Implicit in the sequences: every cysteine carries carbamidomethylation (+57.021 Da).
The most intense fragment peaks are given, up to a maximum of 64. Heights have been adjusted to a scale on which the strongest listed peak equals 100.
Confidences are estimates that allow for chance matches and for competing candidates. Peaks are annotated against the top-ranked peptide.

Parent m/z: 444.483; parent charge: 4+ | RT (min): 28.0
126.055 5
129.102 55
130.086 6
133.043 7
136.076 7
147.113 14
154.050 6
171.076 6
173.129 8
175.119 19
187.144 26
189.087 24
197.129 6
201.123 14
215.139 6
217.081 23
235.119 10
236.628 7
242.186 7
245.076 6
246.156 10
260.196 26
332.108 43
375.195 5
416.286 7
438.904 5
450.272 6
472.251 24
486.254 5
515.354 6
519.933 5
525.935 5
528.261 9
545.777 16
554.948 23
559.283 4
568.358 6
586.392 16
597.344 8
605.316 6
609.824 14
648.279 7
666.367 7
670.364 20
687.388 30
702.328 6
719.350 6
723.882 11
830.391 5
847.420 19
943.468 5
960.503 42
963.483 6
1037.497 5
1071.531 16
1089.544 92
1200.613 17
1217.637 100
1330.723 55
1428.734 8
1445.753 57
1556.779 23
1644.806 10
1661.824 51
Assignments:
175.119 → y1 +R
687.388 → y6
847.420 → y7 +C
960.503 → y8 +L
1089.544 → y9 +E
1217.637 → y10 +K
1330.723 → y11 +L
1445.753 → y12 +D
1661.824 → y14 +SE
201.123 → b2 +IS
670.364 → y6-NH3
830.391 → y7-NH3
943.468 → y8-NH3
1071.531 → y9-H2O
1200.613 → y10-NH3
1428.734 → y12-NH3
1556.779 → y13-H2O
1644.806 → y14-NH3
173.129 → a2
189.087 → internal SE-CO
217.081 → internal SE
242.186 → internal LK
245.076 → internal ED
332.108 → internal SED
486.254 → internal EDLK
133.043 → imm. C(cam)
ID: ISEDLKELCPTGTRR
How sure: 99%
Molecular formula: C73H127N23O26S | Calculated monoisotopic mass: 1773.9043 Da | Matched intensity: 64% | Protein match: Phosphoketolase (SMACR_06396, A0A8S8ZI62) | Protein positions: 362-376 | Organism: Sordaria macrospora | Order not shown by the fragments: P10-R14
Likely also present: DM[Oxidation]RQTVAVGVIK, 3+, precursor 444.91. Ions: y1 147.113, y2 260.196, y4 416.286, y5 515.354, y6 586.392, b5 648.279

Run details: Species of origin: Sordaria macrospora. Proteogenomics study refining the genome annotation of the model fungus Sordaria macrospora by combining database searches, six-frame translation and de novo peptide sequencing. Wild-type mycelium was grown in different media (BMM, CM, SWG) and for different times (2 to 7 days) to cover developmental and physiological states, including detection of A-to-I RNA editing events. Experimental condition: strain: R19027 (wild type); genotype: wild type; genome: PRJNA391581; material: mycelium; time: 7 days; medium: BMM liquid medium; method: trypsin digestion, pH 8. Proteolysis: trypsin.